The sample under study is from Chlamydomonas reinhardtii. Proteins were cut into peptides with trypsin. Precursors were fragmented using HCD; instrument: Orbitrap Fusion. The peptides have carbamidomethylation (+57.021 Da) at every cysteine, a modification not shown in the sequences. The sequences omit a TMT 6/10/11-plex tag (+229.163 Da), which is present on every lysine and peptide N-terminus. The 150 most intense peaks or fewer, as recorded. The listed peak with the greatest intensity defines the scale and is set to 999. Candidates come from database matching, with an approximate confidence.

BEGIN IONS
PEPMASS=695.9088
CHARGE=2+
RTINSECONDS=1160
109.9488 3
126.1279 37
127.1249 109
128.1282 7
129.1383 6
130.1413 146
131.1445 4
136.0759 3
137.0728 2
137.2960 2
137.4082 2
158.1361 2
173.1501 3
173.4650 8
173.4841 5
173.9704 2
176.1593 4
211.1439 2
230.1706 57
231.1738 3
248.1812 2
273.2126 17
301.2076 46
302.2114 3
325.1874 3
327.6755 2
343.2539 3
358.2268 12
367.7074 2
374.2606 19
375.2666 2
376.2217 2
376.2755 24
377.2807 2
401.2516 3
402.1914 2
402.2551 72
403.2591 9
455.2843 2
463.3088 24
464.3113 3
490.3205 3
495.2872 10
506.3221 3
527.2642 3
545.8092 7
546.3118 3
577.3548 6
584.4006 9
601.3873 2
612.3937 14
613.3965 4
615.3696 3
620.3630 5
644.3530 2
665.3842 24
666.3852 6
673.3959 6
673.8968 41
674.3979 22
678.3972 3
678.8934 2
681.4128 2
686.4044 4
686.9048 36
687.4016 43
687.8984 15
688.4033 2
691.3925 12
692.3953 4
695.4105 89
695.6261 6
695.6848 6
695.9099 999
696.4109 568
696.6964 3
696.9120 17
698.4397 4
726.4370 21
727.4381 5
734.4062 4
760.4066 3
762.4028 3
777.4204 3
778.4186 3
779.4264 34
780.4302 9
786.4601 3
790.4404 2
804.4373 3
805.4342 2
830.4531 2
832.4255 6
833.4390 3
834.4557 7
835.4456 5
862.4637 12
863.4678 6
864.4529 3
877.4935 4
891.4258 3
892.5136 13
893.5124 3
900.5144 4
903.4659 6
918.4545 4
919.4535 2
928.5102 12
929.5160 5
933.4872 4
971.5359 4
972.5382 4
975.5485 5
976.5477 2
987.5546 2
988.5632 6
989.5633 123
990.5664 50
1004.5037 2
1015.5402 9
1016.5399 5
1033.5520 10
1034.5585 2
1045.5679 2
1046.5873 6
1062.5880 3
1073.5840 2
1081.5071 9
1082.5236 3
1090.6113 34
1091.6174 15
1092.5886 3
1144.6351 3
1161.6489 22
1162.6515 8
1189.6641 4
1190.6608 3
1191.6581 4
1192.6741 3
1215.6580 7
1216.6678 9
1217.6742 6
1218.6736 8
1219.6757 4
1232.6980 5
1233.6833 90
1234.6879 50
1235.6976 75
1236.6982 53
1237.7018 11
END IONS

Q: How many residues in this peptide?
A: It has 8 residues.

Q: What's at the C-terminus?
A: Lysine (K).

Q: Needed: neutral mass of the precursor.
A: The expression (m/z − 1.00728) × 2 evaluates to 1389.803 Da.

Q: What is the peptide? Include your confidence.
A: ATPLNW[+15.9949]SK (probable)

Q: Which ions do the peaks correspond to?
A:
126.1279: tag reporter
127.1249: tag reporter
128.1282: tag reporter
129.1383: tag reporter
130.1413: tag reporter
131.1445: tag reporter
211.1439: int. PL
230.1706: cleaved tag
231.1738: cleaved tag iso1
273.2126: a1
301.2076: b1
302.2114: b1 iso1
325.1874: int. PLN
374.2606: a2
375.2666: a2 iso1
376.2755: y1
377.2807: y1 iso1
402.2551: b2
403.2591: b2 iso1
463.3088: y2
464.3113: y2 iso1
495.2872: y6++
527.2642: int. PLNW[+15.9949]
545.8092: y7++
546.3118: y7++ iso1
584.4006: a4
612.3937: b4
613.3965: b4 iso1
665.3842: y3
666.3852: y3 iso1
686.9048: precursor-H2O++
687.4016: precursor-NH3++
687.8984: precursor-NH3++ iso1
688.4033: precursor-NH3++ iso2
695.9099: precursor++
696.4109: precursor++ iso1
696.9120: precursor++ iso2
698.4397: a5
726.4370: b5
727.4381: b5 iso1
762.4028: y4-NH3
779.4264: y4
780.4302: y4 iso1
892.5136: y5
893.5124: y5 iso1
900.5144: a6
928.5102: b6
929.5160: b6 iso1
987.5546: a7
989.5633: y6
990.5664: y6 iso1
1015.5402: b7
1016.5399: b7 iso1
1073.5840: y7-NH3
1090.6113: y7
1091.6174: y7 iso1

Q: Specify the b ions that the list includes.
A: b1, b2, b4, b5, b6 and b7.

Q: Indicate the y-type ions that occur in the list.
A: y1, y2, y3, y4, y5, y6 and y7.